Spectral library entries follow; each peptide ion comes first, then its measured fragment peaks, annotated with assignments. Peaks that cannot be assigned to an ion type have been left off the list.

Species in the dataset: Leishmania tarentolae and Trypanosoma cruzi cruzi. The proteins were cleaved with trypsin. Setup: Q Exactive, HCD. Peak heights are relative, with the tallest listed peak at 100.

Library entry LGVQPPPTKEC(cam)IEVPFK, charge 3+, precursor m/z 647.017
147.113 (int. 23) "y1",
171.113 (int. 23) "b2",
270.181 (int. 40) "b3",
285.155 (int. 26) "int GVQ",
294.181 (int. 26) "y2",
370.246 (int. 9) "a4",
391.233 (int. 100) "y3",
398.240 (int. 17) "b4",
490.302 (int. 18) "y4",
521.308 (int. 8) "int PPPTK",
674.356 (int. 18) "y11 2+",
722.878 (int. 49) "y12 2+",
771.406 (int. 49) "y13 2+",
1347.694 (int. 19) "y11",
1444.758 (int. 7) "y12"
Certainty: 99%

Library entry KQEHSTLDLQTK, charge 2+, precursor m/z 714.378
101.072 (int. 39) "immonium Q",
101.108 (int. 33) "a1",
129.102 (int. 100) "y1-H2O",
147.113 (int. 33) "y1",
248.161 (int. 53) "y2",
386.206 (int. 23) "b3",
489.308 (int. 29) "y4",
523.263 (int. 25) "b4",
818.464 (int. 29) "y7",
1180.599 (int. 25) "b10"
Certainty: 99%